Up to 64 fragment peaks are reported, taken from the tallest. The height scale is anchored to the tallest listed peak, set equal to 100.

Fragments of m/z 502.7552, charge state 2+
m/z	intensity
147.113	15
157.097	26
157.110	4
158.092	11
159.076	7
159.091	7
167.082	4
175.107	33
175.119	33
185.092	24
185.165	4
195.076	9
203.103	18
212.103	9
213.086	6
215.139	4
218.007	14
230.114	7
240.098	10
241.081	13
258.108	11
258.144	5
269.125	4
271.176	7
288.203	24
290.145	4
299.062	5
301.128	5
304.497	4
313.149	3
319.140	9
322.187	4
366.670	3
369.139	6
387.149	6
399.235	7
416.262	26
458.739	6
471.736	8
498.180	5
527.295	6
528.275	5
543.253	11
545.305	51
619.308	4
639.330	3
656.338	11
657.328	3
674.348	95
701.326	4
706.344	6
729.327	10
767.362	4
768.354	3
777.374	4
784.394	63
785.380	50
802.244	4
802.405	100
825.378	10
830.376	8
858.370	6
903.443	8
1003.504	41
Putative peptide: TTQEEQLR
Posterior probability: 0.99
Mods: none
Explained intensity: 67%
Bond coverage: 6 of 7
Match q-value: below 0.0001
Annotation: y_6+ at 802.405 | y_5+ at 674.348 | y_6-H2O+ at 784.394 | y_4+ at 545.305 | y_6-NH3+ at 785.380 | a_2+ at 175.107 | y_1+ at 175.119 | y_3+ at 416.262 | b_2-H2O+ at 185.092 | y_2+ at 288.203 | b_2+ at 203.103 | int(QE) at 258.108 | y_1-NH3+ at 158.092 | y_5-H2O+ at 656.338 | int(QE-H2O) at 240.098 | int(TQ-H2O) at 212.103 | y_2-NH3+ at 271.176 | y_3-NH3+ at 399.235 | int(TQ) at 230.114 | y_4-H2O+ at 527.295 | int(QEE-H2O) at 369.139 | int(QEE) at 387.149 | y_4-NH3+ at 528.275 | y_1-H2O+ at 157.110 | b_3-H2O+ at 313.149

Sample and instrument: The sample is from Homo sapiens. Recorded for this sample: material: cells; extract: streptavidin pull-down of biotinylated proteins. Protein digestion was performed with trypsin. MS used: Q Exactive HF. Peaks come from MaxQuant's processed lists, in which most multiply charged fragments are given as 1+.